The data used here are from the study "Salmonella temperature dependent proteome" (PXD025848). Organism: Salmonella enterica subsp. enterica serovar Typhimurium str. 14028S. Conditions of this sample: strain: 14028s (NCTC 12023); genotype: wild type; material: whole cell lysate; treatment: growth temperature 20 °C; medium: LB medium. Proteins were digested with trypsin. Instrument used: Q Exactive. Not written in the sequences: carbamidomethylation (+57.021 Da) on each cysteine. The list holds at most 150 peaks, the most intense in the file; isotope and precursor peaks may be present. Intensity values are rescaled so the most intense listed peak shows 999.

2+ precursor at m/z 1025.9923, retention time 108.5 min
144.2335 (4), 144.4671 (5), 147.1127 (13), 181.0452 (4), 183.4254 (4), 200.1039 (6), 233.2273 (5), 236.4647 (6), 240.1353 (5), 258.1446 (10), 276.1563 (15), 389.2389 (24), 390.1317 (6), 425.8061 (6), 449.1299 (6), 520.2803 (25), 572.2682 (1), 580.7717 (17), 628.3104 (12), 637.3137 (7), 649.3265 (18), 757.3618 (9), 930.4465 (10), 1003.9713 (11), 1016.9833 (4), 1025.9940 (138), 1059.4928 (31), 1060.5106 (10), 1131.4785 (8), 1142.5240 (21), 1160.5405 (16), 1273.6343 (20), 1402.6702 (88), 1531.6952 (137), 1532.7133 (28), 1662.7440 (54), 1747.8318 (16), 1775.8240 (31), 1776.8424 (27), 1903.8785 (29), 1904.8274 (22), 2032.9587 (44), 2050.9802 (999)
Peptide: AQARECTLETLEEMLEK [0.99]
Modified residues: only the fixed ones; Precursor mass error: -0.5 ppm; Share of listed intensity explained: 90%; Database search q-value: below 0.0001; Precursor neutral mass: 2049.970 Da; Residues whose order the peaks leave open: A1-Q2, A3-L8
Assigned peaks: 2050.9802 -> p, 1025.9940 -> p²⁺, 1531.6952 -> b13, 1402.6702 -> b12, 1662.7440 -> b14, 1775.8240 -> b15, 1059.4928 -> b9, 1776.8424 -> b15 M+1, 520.2803 -> y4, 389.2389 -> y3, 1142.5240 -> b10-H2O, 1273.6343 -> b11, 649.3265 -> y5, 580.7717 -> b10²⁺, 1747.8318 -> a15, 1160.5405 -> b10, 276.1563 -> y2, 147.1127 -> y1, 628.3104 -> b11-H2O²⁺, 258.1446 -> y2-H2O, 930.4465 -> b8, 757.3618 -> b13-H2O²⁺, 637.3137 -> b11²⁺, 390.1317 -> EEM internal, 200.1039 -> b2, 1016.9833 -> p-H2O²⁺, 572.2682 -> b10-NH3²⁺